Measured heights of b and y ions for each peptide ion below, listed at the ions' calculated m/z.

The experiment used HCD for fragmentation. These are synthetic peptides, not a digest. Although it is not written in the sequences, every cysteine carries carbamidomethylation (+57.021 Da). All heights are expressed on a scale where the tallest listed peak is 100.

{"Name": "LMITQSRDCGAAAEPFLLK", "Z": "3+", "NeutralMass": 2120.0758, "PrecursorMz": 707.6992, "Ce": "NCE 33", "mz_values": [147.113, 187.144, 245.132, 260.197, 358.216, 373.281, 409.245, 480.282, 617.402, 767.888, 817.482, 831.917, 882.441, 888.519, 938.983, 1004.503, 1504.688], "intensity_values": [46, 6, 100, 35, 33, 13, 10, 83, 56, 17, 15, 19, 67, 18, 64, 20, 7], "assignment": ["y1", "y3++", "b2", "y2", "b3", "y3", "y7++", "y9++", "y5", "y14++", "y7", "y15++", "y16++", "y8", "y17++", "y18++", "b14"]}

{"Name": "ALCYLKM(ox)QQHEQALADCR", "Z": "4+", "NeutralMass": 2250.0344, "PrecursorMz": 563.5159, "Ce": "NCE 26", "mz_values": [185.128, 261.110, 317.652, 335.150, 345.159, 450.177, 516.243, 521.214, 539.922, 544.252, 550.251, 581.947, 634.298, 636.301, 678.310, 689.645, 705.335, 709.831, 727.340, 751.827, 773.861, 809.379, 815.875, 833.393, 865.921, 872.417, 962.436], "intensity_values": [11, 2, 2, 23, 5, 11, 3, 32, 2, 3, 1, 4, 8, 22, 1, 100, 4, 2, 8, 3, 13, 33, 3, 2, 5, 2, 2], "assignment": ["b2", "y4++", "y5++", "y2", "b3", "y3", "b12+++", "y4", "b13+++", "y13+++", "y9++", "y14+++", "y5", "y15+++", "y11++", "y16+++", "y6", "b11++", "y17+++", "y12++", "b12++", "b13++", "y13++", "y7", "b14++", "y14++", "y8"]}

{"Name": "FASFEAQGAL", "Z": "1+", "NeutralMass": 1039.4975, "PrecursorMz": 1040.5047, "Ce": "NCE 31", "mz_values": [132.102, 203.139, 219.113, 260.160, 306.145, 388.219, 459.256, 582.256, 653.293, 781.352, 838.373], "intensity_values": [28, 22, 81, 23, 100, 52, 39, 62, 51, 28, 42], "assignment": ["y1", "y2", "b2", "y3", "b3", "y4", "y5", "b5", "b6", "b7", "b8"]}

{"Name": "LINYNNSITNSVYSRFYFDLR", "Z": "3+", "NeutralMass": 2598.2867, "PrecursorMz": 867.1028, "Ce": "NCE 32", "mz_values": [175.119, 227.175, 288.203, 341.218, 403.230, 504.282, 550.298, 633.817, 683.351, 726.867, 783.889, 834.412, 860.430, 890.954, 934.471, 991.492, 1033.531, 1048.513, 1130.045, 1187.067, 1243.609], "intensity_values": [11, 19, 100, 17, 1, 2, 1, 2, 2, 3, 6, 18, 2, 9, 18, 18, 1, 27, 15, 34, 3], "assignment": ["y1", "b2", "y2", "b3", "y3", "b4", "y4", "y9++", "y10++", "y11++", "y12++", "y13++", "y6", "y14++", "y15++", "y16++", "b9", "y17++", "y18++", "y19++", "y20++"]}

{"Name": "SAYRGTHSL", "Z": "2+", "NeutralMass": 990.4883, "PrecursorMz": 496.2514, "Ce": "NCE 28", "mz_values": [110.071, 132.102, 159.076, 219.134, 356.193, 387.188, 417.217, 430.704, 478.241, 636.310, 773.369, 833.426], "intensity_values": [12, 4, 8, 35, 8, 77, 4, 100, 15, 27, 46, 15], "assignment": ["immonium H", "y1", "b2", "y2", "y3", "b7++", "y7++", "b8++", "b4", "b6", "b7", "y7"]}

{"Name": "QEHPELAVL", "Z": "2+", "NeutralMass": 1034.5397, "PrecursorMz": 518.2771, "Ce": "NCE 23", "mz_values": [132.102, 231.170, 302.207, 367.677, 395.167, 403.196, 452.730, 621.263, 734.347, 805.384, 904.452], "intensity_values": [34, 21, 1, 4, 3, 37, 19, 1, 8, 100, 64], "assignment": ["y1", "y2", "y3", "b6++", "b3", "b7++", "b8++", "b5", "b6", "b7", "b8"]}

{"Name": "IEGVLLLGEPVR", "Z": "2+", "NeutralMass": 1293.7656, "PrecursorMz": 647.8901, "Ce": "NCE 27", "mz_values": [175.119, 243.134, 300.155, 399.224, 448.782, 500.283, 512.308, 557.304, 591.348, 625.392, 670.388, 738.476, 783.472, 795.497, 896.556, 924.540, 995.625, 1052.646, 1181.689], "intensity_values": [3, 43, 34, 40, 2, 12, 28, 100, 2, 27, 77, 8, 71, 1, 88, 1, 5, 54, 9], "assignment": ["y1", "b2", "b3", "b4", "y8++", "y4", "b5", "y5", "y11++", "b6", "y6", "b7", "y7", "b8", "y8", "b9", "y9", "y10", "y11"]}

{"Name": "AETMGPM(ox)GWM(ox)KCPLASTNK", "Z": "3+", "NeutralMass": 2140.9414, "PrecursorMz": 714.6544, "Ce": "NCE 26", "mz_values": [147.113, 201.087, 302.135, 365.708, 433.175, 449.235, 509.771, 520.273, 583.289, 704.839, 730.409, 826.883, 847.364, 855.394, 890.440, 920.914, 971.438], "intensity_values": [2, 40, 29, 5, 3, 5, 2, 10, 5, 6, 26, 31, 2, 100, 6, 39, 69], "assignment": ["y1", "b2", "b3", "y7++", "b4", "y4", "y9++", "y5", "y10++", "y12++", "y7", "y14++", "b15++", "y15++", "y8", "y16++", "y17++"]}

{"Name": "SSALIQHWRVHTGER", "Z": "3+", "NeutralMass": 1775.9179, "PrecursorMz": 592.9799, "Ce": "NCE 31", "mz_values": [175.071, 175.119, 246.108, 300.148, 359.193, 361.183, 427.733, 462.231, 472.277, 520.773, 540.291, 589.302, 599.290, 653.332, 658.355, 698.358, 709.874, 737.394, 766.416, 801.934, 845.450], "intensity_values": [12, 9, 27, 2, 17, 1, 7, 5, 3, 26, 4, 41, 3, 83, 1, 4, 100, 2, 50, 52, 9], "assignment": ["b2", "y1", "b3", "y5++", "b4", "y3", "y7++", "y4", "b5", "y8++", "b9++", "y9++", "y5", "y10++", "b11++", "y6", "y11++", "b7", "y12++", "y13++", "y14++"]}

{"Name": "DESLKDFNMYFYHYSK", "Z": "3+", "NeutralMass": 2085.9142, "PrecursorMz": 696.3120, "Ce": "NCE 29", "mz_values": [147.113, 234.145, 245.077, 332.109, 349.169, 397.208, 422.703, 475.217, 504.235, 534.267, 688.315, 697.330, 821.872, 835.383, 844.399, 921.930, 949.426, 1007.462, 1080.467, 1138.503], "intensity_values": [29, 34, 43, 13, 9, 26, 9, 9, 8, 49, 13, 64, 33, 13, 100, 31, 52, 63, 30, 11], "assignment": ["y1", "y2", "b2", "b3", "y5++", "y3", "y6++", "b8++", "y7++", "y4", "b6", "y5", "y12++", "b7", "y6", "y14++", "b8", "y7", "b9", "y8"]}

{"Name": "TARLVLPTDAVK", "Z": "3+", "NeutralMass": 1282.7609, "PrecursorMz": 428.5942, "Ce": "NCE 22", "mz_values": [147.113, 271.176, 315.676, 317.218, 327.719, 329.193, 372.219, 376.245, 432.245, 442.277, 533.293, 541.346, 556.345, 591.864, 630.346, 654.430, 743.430], "intensity_values": [2, 15, 64, 2, 12, 2, 5, 2, 4, 8, 10, 77, 2, 1, 100, 36, 4], "assignment": ["y1", "b5++", "y6++", "y3", "b6++", "b3", "y7++", "b7++", "y4", "b4", "y5", "b5", "y10++", "y11++", "y6", "b6", "y7"]}

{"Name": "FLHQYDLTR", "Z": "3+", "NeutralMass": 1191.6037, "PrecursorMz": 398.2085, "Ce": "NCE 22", "mz_values": [175.119, 195.129, 252.642, 261.160, 263.642, 276.167, 334.174, 345.174, 389.251, 398.203, 402.687, 459.229, 466.733, 504.278, 523.275, 526.277, 667.341, 689.341, 795.400, 804.367], "intensity_values": [6, 7, 2, 4, 5, 46, 3, 3, 61, 100, 35, 1, 58, 46, 70, 11, 12, 5, 16, 14], "assignment": ["y1", "y3++", "y4++", "b2", "b4++", "y2", "y5++", "b5++", "y3", "y6++", "b6++", "b7++", "y7++", "y4", "y8++", "b4", "y5", "b5", "y6", "b6"]}